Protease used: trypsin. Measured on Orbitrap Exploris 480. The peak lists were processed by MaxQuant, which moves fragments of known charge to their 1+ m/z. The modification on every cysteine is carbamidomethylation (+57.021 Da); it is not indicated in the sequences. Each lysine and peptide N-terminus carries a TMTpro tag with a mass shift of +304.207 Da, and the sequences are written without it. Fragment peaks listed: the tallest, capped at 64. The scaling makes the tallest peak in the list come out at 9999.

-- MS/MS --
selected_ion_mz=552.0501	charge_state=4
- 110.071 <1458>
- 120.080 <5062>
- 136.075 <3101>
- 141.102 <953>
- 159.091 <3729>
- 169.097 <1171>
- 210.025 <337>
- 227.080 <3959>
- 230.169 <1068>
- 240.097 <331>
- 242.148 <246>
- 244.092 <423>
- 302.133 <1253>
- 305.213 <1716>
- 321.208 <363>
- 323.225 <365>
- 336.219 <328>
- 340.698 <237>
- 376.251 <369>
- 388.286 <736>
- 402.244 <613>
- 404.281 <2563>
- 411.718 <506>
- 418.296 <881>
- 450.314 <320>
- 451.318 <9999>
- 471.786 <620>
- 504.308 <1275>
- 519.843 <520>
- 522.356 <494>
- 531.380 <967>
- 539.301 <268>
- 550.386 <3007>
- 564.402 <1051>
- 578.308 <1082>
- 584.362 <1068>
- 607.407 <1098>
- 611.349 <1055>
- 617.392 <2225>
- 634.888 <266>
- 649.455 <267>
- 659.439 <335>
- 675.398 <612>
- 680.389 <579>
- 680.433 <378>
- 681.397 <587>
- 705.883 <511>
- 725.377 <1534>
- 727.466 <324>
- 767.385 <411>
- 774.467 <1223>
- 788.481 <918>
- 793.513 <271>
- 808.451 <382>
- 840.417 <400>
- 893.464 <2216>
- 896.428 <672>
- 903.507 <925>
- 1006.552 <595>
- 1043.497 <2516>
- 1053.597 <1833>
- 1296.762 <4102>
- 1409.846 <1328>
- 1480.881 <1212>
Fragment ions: 110.07 immonium H | 120.08 immonium F | 242.15 int AGL | 305.21 intact tag | 402.24 y4 | 404.28 b1 | 539.30 y5 | 680.39 b3 | 767.39 y7 | 808.45 b4 | 893.46 b13-H2O 2+ | 896.43 y8 | 1043.50 y9
Call: VFEQAGLLFENNHGVAR
Certainty: high
Calculated mass: 2204.1663 Da | Error: +2.3 ppm | Matched intensity: 23% | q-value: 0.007 | Order taken from the database: F2-E3, A5-L8, G14-R17